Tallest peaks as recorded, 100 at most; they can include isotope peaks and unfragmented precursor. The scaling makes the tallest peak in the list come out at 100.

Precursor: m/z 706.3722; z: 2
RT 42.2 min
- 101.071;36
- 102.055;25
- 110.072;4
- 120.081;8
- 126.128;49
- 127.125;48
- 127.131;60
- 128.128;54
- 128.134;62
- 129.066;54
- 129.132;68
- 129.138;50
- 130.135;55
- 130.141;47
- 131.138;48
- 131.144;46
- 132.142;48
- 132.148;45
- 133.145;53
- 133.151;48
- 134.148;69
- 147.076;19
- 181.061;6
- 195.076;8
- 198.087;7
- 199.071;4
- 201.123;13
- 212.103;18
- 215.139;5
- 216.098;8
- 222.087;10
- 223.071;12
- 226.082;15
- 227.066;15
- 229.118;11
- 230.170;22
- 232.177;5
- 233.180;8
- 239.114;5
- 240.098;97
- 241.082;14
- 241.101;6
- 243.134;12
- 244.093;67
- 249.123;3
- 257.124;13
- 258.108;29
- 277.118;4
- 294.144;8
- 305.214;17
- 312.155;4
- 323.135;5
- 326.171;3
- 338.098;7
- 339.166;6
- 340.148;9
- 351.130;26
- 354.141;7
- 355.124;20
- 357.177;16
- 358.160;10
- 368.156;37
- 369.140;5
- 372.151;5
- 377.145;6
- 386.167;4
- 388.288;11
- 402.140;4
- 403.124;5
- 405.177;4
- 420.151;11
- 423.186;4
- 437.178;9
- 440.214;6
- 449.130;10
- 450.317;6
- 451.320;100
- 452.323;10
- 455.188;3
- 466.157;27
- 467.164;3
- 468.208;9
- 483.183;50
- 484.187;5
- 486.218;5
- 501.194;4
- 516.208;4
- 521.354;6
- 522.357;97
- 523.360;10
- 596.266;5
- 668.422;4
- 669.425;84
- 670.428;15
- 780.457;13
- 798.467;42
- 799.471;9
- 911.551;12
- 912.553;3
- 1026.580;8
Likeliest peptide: EQQDLEFAK[+304.2071]
P(correct): 99%
Alternative assignments: none found
Mods: a TMTpro tag on K9; Elemental formula: C56[13C]7H99N13[15N]2O21; Theoretical neutral mass: 1410.7315 Da; Error: -1.2 ppm; Share of listed intensity explained: 81%; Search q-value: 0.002; Precursor neutral mass: 1410.730 Da; Order not shown by the fragments: E1-Q2
Marked peaks: 451.320 y1, 240.098 b2-H2O, 522.357 y2, 669.425 y3, 134.148 reporter, 129.132 reporter, 244.093 internal QD, 128.134 reporter, 127.131 reporter, 130.135 reporter, 128.128 reporter, 133.145 reporter, 129.138 reporter, 483.183 b4-H2O, 126.128 reporter, 132.142 reporter, 127.125 reporter, 131.138 reporter, 133.151 reporter, 130.141 reporter, 131.144 reporter, 132.148 reporter, 798.467 y4, 368.156 b3-H2O, 101.071 immonium Q, 258.108 b2, 102.055 a1, 305.214 intact tag, 357.177 internal QDL, 670.428 y3 isotope, 241.082 b2-NH3, 780.457 y4-H2O, 257.124 internal QQ, 201.123 internal DL-CO, 243.134 internal LE, 911.551 y5, 229.118 internal DL, 452.323 y1 isotope, 358.160 internal DLE, 523.360 y2 isotope, 340.148 internal DLE-H2O, 799.471 y4 isotope, 1026.580 y6, 120.081 immonium F, 216.098 internal QD-CO, 241.101 b2-H2O isotope, 484.187 b4-H2O isotope, 596.266 b5-H2O, 486.218 internal QDLE, 372.151 internal QQD, 369.140 b3-NH3, 215.139 internal LE-CO, 386.167 b3, 277.118 internal EF, 501.194 b4, 912.553 y5 isotope, 249.123 internal EF-CO

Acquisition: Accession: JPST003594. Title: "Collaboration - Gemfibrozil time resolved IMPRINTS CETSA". In terms of species, the sample is from Homo sapiens. Recorded for this sample: strain: PC3; fraction: 18. The protease used was trypsin. MS2 spectra: HCD, acquired on Q Exactive.